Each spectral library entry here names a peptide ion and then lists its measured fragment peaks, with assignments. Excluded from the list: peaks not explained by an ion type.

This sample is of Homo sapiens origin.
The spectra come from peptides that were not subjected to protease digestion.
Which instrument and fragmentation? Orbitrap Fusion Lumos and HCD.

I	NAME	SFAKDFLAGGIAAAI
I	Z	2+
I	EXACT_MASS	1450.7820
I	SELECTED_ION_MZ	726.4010
115.087,0.06 <internal AA-CO>
120.081,0.15 <imm(F)>
132.102,0.10 <y1>
143.081,0.08 <internal AA>
185.128,0.05 <y2-H2O>
200.140,0.08 <internal AK>
203.139,0.17 <y2>
207.113,0.10 <a2>
235.108,0.04 <b2>
242.150,0.06 <internal LAG>
497.753,0.26 <b10(2+)>
554.296,0.14 <b11(2+)>
589.814,0.10 <b12(2+)>
696.338,0.07 <b6>
809.423,0.11 <b7>
880.453,0.10 <b8>
994.498,1.00 <b10>
1107.581,0.12 <b11>
1178.626,0.09 <b12>
//
Estimated confidence: very strong